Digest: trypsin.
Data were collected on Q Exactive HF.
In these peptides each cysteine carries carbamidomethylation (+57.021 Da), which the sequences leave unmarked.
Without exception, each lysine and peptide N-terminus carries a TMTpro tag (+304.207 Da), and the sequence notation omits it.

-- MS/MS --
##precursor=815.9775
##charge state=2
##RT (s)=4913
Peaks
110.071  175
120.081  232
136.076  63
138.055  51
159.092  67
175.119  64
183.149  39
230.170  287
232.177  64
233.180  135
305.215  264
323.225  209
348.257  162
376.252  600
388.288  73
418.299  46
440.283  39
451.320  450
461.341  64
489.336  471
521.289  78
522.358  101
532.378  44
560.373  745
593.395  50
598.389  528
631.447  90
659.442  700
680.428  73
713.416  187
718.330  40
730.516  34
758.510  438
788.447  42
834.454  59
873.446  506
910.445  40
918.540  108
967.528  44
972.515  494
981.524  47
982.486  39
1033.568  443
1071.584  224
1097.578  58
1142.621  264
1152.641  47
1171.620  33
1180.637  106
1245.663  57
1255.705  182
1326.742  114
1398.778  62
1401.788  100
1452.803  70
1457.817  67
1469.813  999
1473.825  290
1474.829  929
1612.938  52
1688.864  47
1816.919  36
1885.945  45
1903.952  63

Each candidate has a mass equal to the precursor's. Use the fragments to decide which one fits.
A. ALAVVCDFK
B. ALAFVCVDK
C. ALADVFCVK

A = ALAVVCDFK. Matched ions (b and y): 16 for A, 8 for B and 8 for C.

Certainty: 0.99
Fragment annotation:
- y1, 451.320
- y2, 598.389
- y3, 713.416
- y4, 873.446
- y5, 972.515
- y6, 1071.584
- y7, 1142.621
- y8, 1255.705
- b1, 376.252
- b2, 489.336
- b3, 560.373
- b4, 659.442
- b5, 758.510
- b6, 918.540
- b7, 1033.568
- b8, 1180.637
- a1, 348.257
- a2, 461.341
- a3, 532.378
- a4, 631.447
- a5, 730.516
- a8, 1152.641
- imm F, 120.081
- cleaved tag, 305.215